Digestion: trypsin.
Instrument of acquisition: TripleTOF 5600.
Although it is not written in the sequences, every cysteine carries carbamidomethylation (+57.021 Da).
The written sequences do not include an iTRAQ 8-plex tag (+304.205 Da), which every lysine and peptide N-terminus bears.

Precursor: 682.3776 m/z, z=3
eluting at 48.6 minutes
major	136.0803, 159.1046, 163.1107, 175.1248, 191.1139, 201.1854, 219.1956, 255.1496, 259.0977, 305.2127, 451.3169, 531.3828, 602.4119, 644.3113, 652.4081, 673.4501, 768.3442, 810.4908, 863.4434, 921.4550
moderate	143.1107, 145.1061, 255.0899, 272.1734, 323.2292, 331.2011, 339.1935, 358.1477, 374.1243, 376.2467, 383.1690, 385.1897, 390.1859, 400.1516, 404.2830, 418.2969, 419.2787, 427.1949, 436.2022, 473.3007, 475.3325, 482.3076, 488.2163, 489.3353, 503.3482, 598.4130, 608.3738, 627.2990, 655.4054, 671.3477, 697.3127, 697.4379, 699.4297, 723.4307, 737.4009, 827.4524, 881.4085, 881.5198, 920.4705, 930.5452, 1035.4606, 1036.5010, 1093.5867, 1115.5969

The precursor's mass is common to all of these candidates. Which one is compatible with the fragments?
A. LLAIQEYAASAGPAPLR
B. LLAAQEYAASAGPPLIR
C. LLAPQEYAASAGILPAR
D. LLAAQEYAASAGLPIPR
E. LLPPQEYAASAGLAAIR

LLAAQEYAASAGLPIPR (D). The number of matched b and y ions is 3 for A, 8 for B, 4 for C, 10 for D and 2 for E.

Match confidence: 99%
Peak annotations: [(255.15, "y2-NH3"), (272.17, "y2"), (305.21, "intact tag"), (418.30, "b1"), (482.31, "y4"), (531.38, "b2"), (602.41, "b3"), (652.41, "y6"), (673.45, "b4"), (810.49, "y8"), (881.52, "y9"), (930.55, "b6")]